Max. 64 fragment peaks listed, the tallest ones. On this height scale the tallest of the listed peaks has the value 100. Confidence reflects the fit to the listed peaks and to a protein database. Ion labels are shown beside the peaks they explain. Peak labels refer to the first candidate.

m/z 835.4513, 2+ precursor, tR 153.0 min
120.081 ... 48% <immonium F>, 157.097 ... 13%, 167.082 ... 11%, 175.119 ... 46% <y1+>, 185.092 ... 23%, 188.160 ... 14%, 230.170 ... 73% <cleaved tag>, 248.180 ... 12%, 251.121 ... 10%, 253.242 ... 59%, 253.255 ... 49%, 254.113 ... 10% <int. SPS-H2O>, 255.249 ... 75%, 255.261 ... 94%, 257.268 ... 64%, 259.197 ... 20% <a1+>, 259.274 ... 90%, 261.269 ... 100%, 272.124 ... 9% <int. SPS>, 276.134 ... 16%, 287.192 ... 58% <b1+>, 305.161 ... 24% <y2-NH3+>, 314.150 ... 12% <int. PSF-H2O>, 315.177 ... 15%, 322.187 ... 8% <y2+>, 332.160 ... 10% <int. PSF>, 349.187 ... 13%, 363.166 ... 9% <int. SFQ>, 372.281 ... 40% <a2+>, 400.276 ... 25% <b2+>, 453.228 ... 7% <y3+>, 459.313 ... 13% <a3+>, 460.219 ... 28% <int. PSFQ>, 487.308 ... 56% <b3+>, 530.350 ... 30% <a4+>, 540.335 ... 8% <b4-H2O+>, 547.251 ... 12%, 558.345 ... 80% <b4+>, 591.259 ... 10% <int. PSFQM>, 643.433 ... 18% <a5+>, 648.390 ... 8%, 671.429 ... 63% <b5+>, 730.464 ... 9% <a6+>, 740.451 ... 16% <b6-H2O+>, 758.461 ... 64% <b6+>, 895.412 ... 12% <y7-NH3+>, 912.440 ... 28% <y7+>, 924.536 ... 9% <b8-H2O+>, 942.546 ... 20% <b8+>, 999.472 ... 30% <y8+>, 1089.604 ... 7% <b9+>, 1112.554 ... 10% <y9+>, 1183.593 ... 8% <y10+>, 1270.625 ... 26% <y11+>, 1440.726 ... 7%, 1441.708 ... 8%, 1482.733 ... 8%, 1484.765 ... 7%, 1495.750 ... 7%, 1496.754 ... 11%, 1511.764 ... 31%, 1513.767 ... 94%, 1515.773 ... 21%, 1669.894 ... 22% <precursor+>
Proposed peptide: (tmt)-GLSAISPSFQMFR
ID confidence: 99%
PTMs: a TMT 6/10/11-plex tag on the N-terminus | Formula: C73[13C]4H121N18[15N]O20S | Backbone bonds with an ion: 11 of 12 | Source protein: ZP domain-containing protein (MGAL_10B052630, A0A8B6FDI6) | Protein's organism: Mytilus galloprovincialis | Measured neutral mass: 1668.888 Da | Residues the ladder does not order: P7-S8

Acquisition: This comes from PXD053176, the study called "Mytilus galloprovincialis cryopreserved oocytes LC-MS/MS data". The sample analysed here came from Mytilus galloprovincialis. Sample details: material: oocytes; multiplexed conditions: seawater control, DMSO 1.5 M, ethylene glycol 1.5 M, each cryoprotectant with flash freezing or monitored slow freezing; fraction: 8. Digest: trypsin. The data come from LTQ Orbitrap Elite.